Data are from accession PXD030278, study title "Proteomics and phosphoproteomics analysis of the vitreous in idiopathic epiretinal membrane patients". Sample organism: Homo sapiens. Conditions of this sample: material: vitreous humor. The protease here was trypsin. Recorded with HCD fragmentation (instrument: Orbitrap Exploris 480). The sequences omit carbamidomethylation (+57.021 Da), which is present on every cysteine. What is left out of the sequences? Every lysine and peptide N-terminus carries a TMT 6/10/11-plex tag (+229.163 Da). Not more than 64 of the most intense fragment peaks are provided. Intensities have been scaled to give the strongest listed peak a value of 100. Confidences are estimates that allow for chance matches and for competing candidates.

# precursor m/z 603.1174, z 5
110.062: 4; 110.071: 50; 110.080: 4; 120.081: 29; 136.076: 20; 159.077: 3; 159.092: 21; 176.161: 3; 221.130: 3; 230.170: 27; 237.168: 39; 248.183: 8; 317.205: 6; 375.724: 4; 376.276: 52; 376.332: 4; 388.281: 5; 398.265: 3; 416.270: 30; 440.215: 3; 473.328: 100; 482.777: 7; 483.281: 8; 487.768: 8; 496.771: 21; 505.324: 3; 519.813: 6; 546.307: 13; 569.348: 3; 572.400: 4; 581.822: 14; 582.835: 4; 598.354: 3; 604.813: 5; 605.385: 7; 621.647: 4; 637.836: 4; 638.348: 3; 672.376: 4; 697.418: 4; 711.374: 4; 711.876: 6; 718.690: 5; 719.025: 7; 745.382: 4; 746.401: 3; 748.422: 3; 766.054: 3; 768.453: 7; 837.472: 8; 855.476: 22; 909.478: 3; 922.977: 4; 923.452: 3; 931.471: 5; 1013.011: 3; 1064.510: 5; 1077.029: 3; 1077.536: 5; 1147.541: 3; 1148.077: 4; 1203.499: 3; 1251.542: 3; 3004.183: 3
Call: SVPPSASHVAPTETFTYEWTVPK with a sodium ion in place of a proton (+21.982 Da); the site is not settled, probable, 90%
Precursor neutral mass: 3010.551 Da
Ion assignments:
* 110.071 = imm(H)
* 120.081 = imm(F)
* 136.076 = imm(Y)
* 159.077 = SA internal
* 159.092 = imm(W)
* 230.170 = cleaved tag
* 237.168 = y2++
* 317.205 = b1
* 376.276 = y1
* 388.281 = a2
* 398.265 = b2-H2O
* 416.270 = b2
* 440.215 = PPSAS internal
* 473.328 = y2
* 487.768 = b8-H2O++
* 496.771 = b8++
* 546.307 = b9++
* 572.400 = y3
* 581.822 = b10++
* 637.836 = y8++
* 697.418 = b5
* 711.374 = y9++
* 711.876 = y9++ 13C
* 745.382 = b13++
* 768.453 = b6
* 837.472 = b7-H2O
* 855.476 = b7
* 1077.029 = b18++
* 1077.536 = b18++ 13C